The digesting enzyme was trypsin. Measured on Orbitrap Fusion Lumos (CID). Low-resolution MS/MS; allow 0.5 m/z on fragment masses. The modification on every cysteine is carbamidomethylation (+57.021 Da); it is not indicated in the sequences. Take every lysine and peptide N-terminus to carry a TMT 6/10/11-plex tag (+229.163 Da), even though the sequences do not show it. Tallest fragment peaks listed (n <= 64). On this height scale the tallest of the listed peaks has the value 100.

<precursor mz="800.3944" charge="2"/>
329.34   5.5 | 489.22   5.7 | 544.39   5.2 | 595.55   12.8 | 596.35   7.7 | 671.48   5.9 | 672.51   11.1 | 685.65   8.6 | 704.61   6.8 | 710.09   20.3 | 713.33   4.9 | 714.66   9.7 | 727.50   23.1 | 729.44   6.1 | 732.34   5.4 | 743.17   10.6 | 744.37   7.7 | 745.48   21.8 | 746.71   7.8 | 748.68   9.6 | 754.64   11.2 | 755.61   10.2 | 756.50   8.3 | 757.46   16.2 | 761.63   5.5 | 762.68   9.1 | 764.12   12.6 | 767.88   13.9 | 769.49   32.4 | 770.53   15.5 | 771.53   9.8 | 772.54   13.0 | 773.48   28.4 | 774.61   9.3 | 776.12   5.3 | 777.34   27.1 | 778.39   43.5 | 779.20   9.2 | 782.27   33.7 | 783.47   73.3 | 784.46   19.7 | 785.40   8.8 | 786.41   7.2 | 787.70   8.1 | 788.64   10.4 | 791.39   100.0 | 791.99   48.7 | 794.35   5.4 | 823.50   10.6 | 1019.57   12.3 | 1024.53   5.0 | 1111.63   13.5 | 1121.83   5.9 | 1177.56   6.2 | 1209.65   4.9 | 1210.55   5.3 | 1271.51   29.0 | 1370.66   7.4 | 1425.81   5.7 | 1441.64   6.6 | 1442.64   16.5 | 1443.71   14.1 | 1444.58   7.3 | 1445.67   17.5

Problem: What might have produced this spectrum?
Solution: VCSSCPVGTFTR 99%

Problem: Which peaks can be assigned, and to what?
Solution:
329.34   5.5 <b1> | 489.22   5.7 <b2> | 544.39   5.2 <unassigned> | 595.55   12.8 <unassigned> | 596.35   7.7 <unassigned> | 671.48   5.9 <unassigned> | 672.51   11.1 <unassigned> | 685.65   8.6 <unassigned> | 704.61   6.8 <unassigned> | 710.09   20.3 <unassigned> | 713.33   4.9 <unassigned> | 714.66   9.7 <unassigned> | 727.50   23.1 <unassigned> | 729.44   6.1 <unassigned> | 732.34   5.4 <unassigned> | 743.17   10.6 <unassigned> | 744.37   7.7 <unassigned> | 745.48   21.8 <unassigned> | 746.71   7.8 <unassigned> | 748.68   9.6 <unassigned> | 754.64   11.2 <unassigned> | 755.61   10.2 <unassigned> | 756.50   8.3 <unassigned> | 757.46   16.2 <unassigned> | 761.63   5.5 <unassigned> | 762.68   9.1 <unassigned> | 764.12   12.6 <unassigned> | 767.88   13.9 <unassigned> | 769.49   32.4 <unassigned> | 770.53   15.5 <unassigned> | 771.53   9.8 <unassigned> | 772.54   13.0 <unassigned> | 773.48   28.4 <unassigned> | 774.61   9.3 <unassigned> | 776.12   5.3 <unassigned> | 777.34   27.1 <y7> | 778.39   43.5 <unassigned> | 779.20   9.2 <unassigned> | 782.27   33.7 <unassigned> | 783.47   73.3 <unassigned> | 784.46   19.7 <unassigned> | 785.40   8.8 <unassigned> | 786.41   7.2 <unassigned> | 787.70   8.1 <unassigned> | 788.64   10.4 <unassigned> | 791.39   100.0 <precursor-H2O++> | 791.99   48.7 <unassigned> | 794.35   5.4 <unassigned> | 823.50   10.6 <b5> | 1019.57   12.3 <b7> | 1024.53   5.0 <y9> | 1111.63   13.5 <y10> | 1121.83   5.9 <unassigned> | 1177.56   6.2 <b9> | 1209.65   4.9 <unassigned> | 1210.55   5.3 <unassigned> | 1271.51   29.0 <y11> | 1370.66   7.4 <unassigned> | 1425.81   5.7 <b11> | 1441.64   6.6 <unassigned> | 1442.64   16.5 <unassigned> | 1443.71   14.1 <unassigned> | 1444.58   7.3 <unassigned> | 1445.67   17.5 <unassigned>